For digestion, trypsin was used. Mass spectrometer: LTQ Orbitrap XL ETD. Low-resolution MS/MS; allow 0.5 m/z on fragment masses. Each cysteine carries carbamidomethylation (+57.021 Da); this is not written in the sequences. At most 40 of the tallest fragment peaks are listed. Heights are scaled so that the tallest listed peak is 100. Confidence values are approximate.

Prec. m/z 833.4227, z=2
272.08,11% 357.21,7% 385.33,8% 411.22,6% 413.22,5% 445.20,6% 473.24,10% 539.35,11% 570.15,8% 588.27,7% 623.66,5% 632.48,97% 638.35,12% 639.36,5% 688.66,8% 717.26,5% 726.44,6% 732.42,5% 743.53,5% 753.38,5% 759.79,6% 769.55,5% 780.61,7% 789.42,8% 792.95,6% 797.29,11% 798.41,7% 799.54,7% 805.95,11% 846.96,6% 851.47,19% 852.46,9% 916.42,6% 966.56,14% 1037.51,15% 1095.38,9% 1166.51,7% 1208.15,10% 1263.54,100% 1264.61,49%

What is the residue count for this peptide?
It contains 15 residues.

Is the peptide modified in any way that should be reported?
The answer is no.

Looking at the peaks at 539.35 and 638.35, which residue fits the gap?
A difference of 99.00 is observed; it matches valine (V), residue mass 99.07.

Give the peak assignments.
y11+ 1263.54
y11++ 632.48
y11+ isotope 1264.61
y7+ 851.47
y9+ 1037.51
y8+ 966.56
y5+ 638.35
b8-H2O+ 797.29
b3-H2O+ 272.08
y4+ 539.35
y7+ isotope 852.46
b4-H2O+ 385.33
y10+ 1166.51
b8-H2O+ isotope 798.41
y3+ 411.22
y5+ isotope 639.36
y13++ 732.42

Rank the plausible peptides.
{"MASIPEADNVVQHVR": "99%"}

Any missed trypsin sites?
No missed cleavages.